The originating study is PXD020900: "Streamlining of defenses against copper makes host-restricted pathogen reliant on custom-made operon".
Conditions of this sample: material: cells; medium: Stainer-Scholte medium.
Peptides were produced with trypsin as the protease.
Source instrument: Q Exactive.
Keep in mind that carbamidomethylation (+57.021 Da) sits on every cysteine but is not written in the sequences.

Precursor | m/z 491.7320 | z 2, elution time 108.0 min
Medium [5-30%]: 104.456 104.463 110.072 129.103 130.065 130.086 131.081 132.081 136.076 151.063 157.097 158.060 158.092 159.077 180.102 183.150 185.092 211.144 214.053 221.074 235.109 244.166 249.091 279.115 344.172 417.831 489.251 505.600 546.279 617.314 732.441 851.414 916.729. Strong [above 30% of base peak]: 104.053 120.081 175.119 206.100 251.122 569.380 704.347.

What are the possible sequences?
MFSAGQWR, probability 99%

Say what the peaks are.
imm M (104.053), imm F (120.081), int. SA-28 (131.081), y1-17 (158.092), int. SA (159.077), y1 (175.119), int. FS (235.109), a2 (251.122), b2 (279.115), y2-17 (344.172), y3 (489.251), y4 (546.279), y5 (617.314), y6 (704.347), y7 (851.414)

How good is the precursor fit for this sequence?
The calculated value is m/z 491.7318, and the resulting error is +0.4 ppm.

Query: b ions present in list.
b2.

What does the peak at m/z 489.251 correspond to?
m/z 489.251 = y3; the last 3 residues (QWR), charge 1+.

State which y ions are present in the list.
y1, y3, y4, y5, y6 and y7.